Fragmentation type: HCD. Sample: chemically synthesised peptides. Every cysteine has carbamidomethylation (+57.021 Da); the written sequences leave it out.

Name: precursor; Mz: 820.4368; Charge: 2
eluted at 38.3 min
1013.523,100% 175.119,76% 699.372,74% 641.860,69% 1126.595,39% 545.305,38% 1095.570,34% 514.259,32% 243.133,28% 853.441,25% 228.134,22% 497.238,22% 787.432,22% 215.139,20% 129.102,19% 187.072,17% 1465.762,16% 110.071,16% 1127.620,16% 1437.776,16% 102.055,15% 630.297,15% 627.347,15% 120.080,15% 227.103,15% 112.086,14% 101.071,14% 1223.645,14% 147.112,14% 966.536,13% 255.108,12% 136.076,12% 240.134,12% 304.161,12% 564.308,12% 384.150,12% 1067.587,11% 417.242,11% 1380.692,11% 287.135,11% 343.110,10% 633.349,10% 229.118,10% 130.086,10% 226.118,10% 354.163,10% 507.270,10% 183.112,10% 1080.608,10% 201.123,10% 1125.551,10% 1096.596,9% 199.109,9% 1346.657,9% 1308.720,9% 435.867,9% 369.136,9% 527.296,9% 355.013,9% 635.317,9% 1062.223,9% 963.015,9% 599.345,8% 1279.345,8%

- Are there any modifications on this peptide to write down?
  No, none.

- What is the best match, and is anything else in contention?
  IEDRLPELEQLER
Confidence in the match: 99%

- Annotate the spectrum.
  immonium Q (101.071); immonium E (102.055); immonium R-NH3 (112.086); y1 (175.119); int PE-CO (199.109); a2 (215.139); int PE (227.103); b2 (243.133); y2-NH3 (287.135); y2 (304.161); y3 (417.242); b4-NH3 (497.238); y8^2 (507.270); b4 (514.259); y4-H2O (527.296); y4 (545.305); b5 (627.347); y10-NH3^2 (633.349); y10^2 (641.860); y11^2 (699.372); y6 (787.432); b7 (853.441); b8 (966.536); y8 (1013.523); b9 (1095.570); y9 (1126.595); b10 (1223.645); y11-NH3 (1380.692); b12 (1465.762)

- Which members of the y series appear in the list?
  y1, y2, y3, y4, y6, y8, y9, y10 and y11.